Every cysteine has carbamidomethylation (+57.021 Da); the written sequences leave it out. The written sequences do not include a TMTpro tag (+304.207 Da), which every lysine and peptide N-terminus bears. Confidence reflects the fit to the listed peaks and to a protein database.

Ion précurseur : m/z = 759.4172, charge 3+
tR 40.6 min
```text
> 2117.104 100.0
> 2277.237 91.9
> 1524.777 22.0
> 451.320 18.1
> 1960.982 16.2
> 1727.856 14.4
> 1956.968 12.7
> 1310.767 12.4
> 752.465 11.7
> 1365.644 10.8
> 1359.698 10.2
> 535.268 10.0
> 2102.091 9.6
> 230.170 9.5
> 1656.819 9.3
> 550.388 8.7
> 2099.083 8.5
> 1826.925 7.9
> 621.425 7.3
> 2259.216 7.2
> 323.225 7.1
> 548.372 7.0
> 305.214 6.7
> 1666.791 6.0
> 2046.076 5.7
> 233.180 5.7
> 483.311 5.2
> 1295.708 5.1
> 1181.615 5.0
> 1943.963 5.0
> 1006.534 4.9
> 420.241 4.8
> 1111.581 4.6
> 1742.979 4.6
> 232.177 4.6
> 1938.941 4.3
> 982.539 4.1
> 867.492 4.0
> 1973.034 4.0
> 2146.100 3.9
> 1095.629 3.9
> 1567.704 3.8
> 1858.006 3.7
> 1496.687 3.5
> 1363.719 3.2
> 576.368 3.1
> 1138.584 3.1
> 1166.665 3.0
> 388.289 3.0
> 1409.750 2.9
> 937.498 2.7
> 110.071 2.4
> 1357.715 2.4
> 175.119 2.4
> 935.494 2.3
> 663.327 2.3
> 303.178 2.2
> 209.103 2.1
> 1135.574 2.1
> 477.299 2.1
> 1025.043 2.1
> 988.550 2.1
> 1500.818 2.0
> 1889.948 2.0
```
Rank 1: DDQKAENDMAVK 0.99
Mods: only the fixed ones
Chemical formula: C78[13C]21H165N19[15N]6O32S
Calculated mass: 2275.2300 Da
Error: -0.1 ppm
Matched intensity: 20%
Species: Rattus norvegicus
Measured neutral mass: 2275.230 Da
Labelled peaks: y1 +K at 451.320; y2 +V at 550.388; y3 +A at 621.425; y4 +M at 752.465; y5 +D at 867.492; y8 +AEN at 1181.615; b1 +D at 420.241; b2 +D at 535.268; b3 +Q at 663.327; b4 +K at 1095.629; b5 +A at 1166.665; b6 +E at 1295.708; b7 +N at 1409.750; b8 +D at 1524.777; whole tag at 305.214

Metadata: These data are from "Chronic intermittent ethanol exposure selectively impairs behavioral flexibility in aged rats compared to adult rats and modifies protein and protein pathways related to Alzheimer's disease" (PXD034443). Species of origin: Rattus norvegicus. Conditions of this sample: material: hippocampus; time: aged (70 weeks old at start); tmt mix: ethanol gavage and water gavage rats; fraction: 19. The protease here was trypsin. MS instrument: Q Exactive HF.